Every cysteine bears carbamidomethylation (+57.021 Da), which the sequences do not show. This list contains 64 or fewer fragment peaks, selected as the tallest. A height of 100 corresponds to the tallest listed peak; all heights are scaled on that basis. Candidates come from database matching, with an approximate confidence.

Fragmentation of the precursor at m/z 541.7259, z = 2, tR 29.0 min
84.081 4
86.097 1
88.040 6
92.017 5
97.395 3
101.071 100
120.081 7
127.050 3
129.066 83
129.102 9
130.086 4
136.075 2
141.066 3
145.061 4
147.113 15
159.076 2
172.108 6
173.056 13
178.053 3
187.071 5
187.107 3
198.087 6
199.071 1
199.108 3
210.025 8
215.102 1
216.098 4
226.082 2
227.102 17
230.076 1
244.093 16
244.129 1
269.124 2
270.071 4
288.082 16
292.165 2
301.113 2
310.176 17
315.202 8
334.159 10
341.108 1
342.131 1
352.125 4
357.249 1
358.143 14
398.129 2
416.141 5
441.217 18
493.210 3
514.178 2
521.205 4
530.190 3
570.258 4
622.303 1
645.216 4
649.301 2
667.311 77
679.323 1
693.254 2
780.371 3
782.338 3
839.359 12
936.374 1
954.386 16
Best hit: GADGDPEMYK
Est. probability: 0.99
Modified residues: none
Error: -1.3 ppm
Matched intensity: 84%
Backbone bonds with an ion: 8 of 9
Source protein: Peptidase S1 domain-containing protein (PLOB_00020214, A0ABN8RFY5)
Location: 1110-1119
Taxon: Porites lobata
Neutral mass: 1081.437 Da
Order taken from the database: G1-A2
Peaks accounted for:
84.081 4 imm(K-NH3)
86.097 1 ?
88.040 6 imm(D)
92.017 5 ?
97.395 3 ?
101.071 100 a2
120.081 7 ?
127.050 3 ?
129.066 83 b2
129.102 9 y1-H2O
130.086 4 y1-NH3
136.075 2 imm(Y)
141.066 3 ?
145.061 4 internal DG-CO
147.113 15 y1
159.076 2 internal AD-CO
172.108 6 ?
173.056 13 internal DG
178.053 3 ?
187.071 5 internal AD
187.107 3 ?
198.087 6 ?
199.071 1 ?
199.108 3 internal PE-CO
210.025 8 ?
215.102 1 ?
216.098 4 a3
226.082 2 b3-H2O
227.102 17 internal PE
230.076 1 ?
244.093 16 b3
244.129 1 ?
269.124 2 ?
270.071 4 ?
288.082 16 internal DGD
292.165 2 y2-H2O
301.113 2 b4
310.176 17 y2
315.202 8 ?
334.159 10 y5++
341.108 1 ?
342.131 1 internal DPE
352.125 4 ?
357.249 1 ?
358.143 14 internal PEM
398.129 2 b5-H2O
416.141 5 b5
441.217 18 y3
493.210 3 ?
514.178 2 ?
521.205 4 internal PEMY
530.190 3 ?
570.258 4 y4
622.303 1 ?
645.216 4 ?
649.301 2 y5-H2O
667.311 77 y5
679.323 1 ?
693.254 2 ?
780.371 3 ?
782.338 3 y6
839.359 12 y7
936.374 1 y8-H2O
954.386 16 y8

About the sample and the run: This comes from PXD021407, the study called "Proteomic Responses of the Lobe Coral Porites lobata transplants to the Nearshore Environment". Derived from Porites lobata. Sample conditions: material: coral fragment; extract: host S9 post-mitochondrial protein fraction, tryptic digest. Proteins were cut into peptides with trypsin. Acquisition details: instrument Q Exactive, fragmentation HCD.